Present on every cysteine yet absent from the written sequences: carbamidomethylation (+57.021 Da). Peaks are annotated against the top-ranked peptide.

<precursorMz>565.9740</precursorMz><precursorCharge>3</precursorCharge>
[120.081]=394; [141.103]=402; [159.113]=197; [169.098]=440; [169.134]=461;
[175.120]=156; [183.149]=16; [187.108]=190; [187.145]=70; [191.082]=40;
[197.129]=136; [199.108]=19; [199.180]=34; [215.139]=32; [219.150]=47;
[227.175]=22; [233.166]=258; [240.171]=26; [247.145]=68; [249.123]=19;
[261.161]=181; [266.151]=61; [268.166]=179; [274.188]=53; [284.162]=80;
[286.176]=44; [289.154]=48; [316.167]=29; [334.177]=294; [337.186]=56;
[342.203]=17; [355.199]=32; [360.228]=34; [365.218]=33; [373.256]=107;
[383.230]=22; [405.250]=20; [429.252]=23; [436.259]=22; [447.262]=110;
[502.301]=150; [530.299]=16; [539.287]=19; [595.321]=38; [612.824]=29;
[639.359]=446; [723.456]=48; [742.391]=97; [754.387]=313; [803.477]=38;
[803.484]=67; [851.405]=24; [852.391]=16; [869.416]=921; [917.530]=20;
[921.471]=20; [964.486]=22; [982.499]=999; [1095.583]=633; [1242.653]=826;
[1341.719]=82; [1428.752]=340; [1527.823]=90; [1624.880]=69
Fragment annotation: Imm-F at 120.08, a(2) at 141.10, int. VS-CO at 159.11, b(2) at 169.10, int. PV-CO at 169.13, y(1) at 175.12, int. VS at 187.11, int. PV at 197.13, int. LL-CO at 199.18, int. VF-CO at 219.15, int. LL at 227.18, int. FL-CO at 233.17, a(3) at 240.17, int. VF at 247.15, int. FL at 261.16, int. PVS-H2O at 266.15, b(3) at 268.17, y(2) at 274.19, int. PVS at 284.16, int. VSV at 286.18, int. SVF-H2O at 316.17, int. SVF at 334.18, b(4)-H2O at 337.19, int. LLD at 342.20, b(4) at 355.20, int. VFL at 360.23, y(3) at 373.26, int. PVSV at 383.23, b(5)-H2O at 436.26, int. SVFL at 447.26, y(4) at 502.30, int. PVSVF at 530.30, y(9)-H2O²⁺ at 539.29, y(10)-H2O²⁺ at 612.82, y(5) at 639.36, y(6) at 754.39, y(7)-H2O at 851.41, y(7)-NH3 at 852.39, y(7) at 869.42, y(8)-H2O at 964.49, y(8) at 982.50, y(9) at 1095.58, y(10) at 1242.65, y(11) at 1341.72, y(12) at 1428.75, y(13) at 1527.82, y(14) at 1624.88
Rank 1: APVSVFLLDDHEVVR (confidence 99%)
Modified residues: none
Precursor mass error: +0.6 ppm
Bond coverage: 14 of 14
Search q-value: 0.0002
Observed mass: 1694.900 Da
Order not fixed by the main ion series: none

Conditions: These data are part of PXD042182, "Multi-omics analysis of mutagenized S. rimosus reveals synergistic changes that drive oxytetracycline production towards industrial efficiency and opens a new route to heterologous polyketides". Sample organism: Streptomyces rimosus subsp. rimosus. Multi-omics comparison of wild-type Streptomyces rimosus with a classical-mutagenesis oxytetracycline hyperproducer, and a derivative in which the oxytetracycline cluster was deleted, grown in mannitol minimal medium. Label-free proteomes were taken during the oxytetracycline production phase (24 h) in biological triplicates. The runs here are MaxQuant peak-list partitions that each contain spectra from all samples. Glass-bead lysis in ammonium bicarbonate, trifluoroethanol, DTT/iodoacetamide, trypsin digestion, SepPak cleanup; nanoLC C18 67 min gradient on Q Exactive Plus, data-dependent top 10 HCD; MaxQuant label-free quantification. Experimental condition: material: cells. The protein sample was treated with trypsin for digestion. Fragments with a clear isotope pattern were recalculated as singly charged ions.